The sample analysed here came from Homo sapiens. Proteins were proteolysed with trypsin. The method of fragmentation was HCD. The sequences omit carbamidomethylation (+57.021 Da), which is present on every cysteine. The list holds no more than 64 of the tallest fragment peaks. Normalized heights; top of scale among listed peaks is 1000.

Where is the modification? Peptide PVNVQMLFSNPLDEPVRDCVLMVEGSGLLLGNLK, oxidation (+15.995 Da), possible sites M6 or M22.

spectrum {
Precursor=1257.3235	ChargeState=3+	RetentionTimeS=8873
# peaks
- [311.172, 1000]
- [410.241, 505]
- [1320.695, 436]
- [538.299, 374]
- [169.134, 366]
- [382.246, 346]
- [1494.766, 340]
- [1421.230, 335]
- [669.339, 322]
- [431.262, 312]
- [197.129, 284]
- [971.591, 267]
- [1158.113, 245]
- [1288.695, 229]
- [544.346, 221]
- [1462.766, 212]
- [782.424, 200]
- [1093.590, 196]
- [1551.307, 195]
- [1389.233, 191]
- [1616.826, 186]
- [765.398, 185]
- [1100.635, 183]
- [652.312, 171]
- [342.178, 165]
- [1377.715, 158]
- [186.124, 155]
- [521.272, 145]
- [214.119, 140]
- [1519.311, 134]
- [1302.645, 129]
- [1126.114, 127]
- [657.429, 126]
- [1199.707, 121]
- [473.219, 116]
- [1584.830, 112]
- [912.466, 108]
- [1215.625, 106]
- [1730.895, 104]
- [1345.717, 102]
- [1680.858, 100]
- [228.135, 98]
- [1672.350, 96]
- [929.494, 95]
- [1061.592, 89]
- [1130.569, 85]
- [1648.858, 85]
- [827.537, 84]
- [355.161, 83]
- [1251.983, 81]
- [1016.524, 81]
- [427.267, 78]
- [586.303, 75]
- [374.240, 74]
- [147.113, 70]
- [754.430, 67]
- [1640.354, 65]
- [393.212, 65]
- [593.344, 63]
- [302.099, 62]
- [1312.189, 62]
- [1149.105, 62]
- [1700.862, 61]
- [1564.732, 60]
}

Evidence: y24^2 at 1320.695, y26^2 at 1421.230 and y27^2 at 1494.766. Fits M22. Does not fit M6. Result: site M22, PVNVQMLFSNPLDEPVRDCVLM(ox)VEGSGLLLGNLK.

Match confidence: 99%
Annotation: b3 (311.172) | b4 (410.241) | y24^2 (1320.695) | b5 (538.299) | a2 (169.134) | a4 (382.246) | y27^2 (1494.766) | y26^2 (1421.230) | b6 (669.339) | y4 (431.262) | b2 (197.129) | y10 (971.591) | y21^2 (1158.113) | y24-CH4SO^2 (1288.695) | y5 (544.346) | y27-CH4SO^2 (1462.766) | b7 (782.424) | y20^2 (1093.590) | y28^2 (1551.307) | y26-CH4SO^2 (1389.233) | y29^2 (1616.826) | b7-NH3 (765.398) | y11 (1100.635) | b6-NH3 (652.312) | int(NVQ) (342.178) | y25^2 (1377.715) | int(VN-CO) (186.124) | b5-NH3 (521.272) | int(VN) (214.119) | y28-CH4SO^2 (1519.311) | y21-CH4SO^2 (1126.114) | y6 (657.429) | y12 (1199.707) | int(NVQM) (473.219) | y29-CH4SO^2 (1584.830) | b8-NH3 (912.466) | y22^2 (1215.625) | y25-CH4SO^2 (1345.717) | y30^2 (1680.858) | int(VQ) (228.135) | y30-NH3^2 (1672.350) | b8 (929.494) | y20-CH4SO^2 (1061.592) | b10 (1130.569) | y30-CH4SO^2 (1648.858) | y8 (827.537) | b9 (1016.524) | y3 (374.240) | y1 (147.113) | a7 (754.430) | b4-NH3 (393.212) | y24-NH3^2 (1312.189) | y21-H2O^2 (1149.105)